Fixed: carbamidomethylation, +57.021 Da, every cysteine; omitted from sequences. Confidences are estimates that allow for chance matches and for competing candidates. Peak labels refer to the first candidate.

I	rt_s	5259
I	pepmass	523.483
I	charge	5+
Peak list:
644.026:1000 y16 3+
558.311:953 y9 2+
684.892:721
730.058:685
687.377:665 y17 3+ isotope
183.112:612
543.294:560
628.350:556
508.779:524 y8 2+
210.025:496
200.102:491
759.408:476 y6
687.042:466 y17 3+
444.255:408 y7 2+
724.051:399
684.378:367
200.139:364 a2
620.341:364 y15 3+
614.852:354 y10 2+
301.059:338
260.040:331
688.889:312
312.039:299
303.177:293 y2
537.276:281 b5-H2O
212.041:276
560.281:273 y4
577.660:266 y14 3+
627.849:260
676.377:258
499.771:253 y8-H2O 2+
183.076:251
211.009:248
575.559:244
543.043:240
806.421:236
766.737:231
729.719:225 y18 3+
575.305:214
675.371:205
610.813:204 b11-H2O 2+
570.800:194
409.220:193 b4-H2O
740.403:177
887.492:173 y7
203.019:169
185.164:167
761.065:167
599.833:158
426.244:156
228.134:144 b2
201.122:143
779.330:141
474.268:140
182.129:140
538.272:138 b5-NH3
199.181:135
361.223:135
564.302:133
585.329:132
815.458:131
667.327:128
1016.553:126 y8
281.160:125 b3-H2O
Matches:
1. QVAQQEAQRAQFLVEKAKQEQR, secure, 99%
Calculated monoisotopic mass: 2612.3783 Da; Share of listed intensity explained: 42%; Bonds covered: 13 of 21; Organism: Homo sapiens; Order not shown by the fragments: Q1-V2, A3-Q4, R9-F12, A17-K18, Q19-E20, Q21-R22

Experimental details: The study covers Homo sapiens and Mus musculus. Cleavage enzyme: trypsin. Instrument: Q Exactive.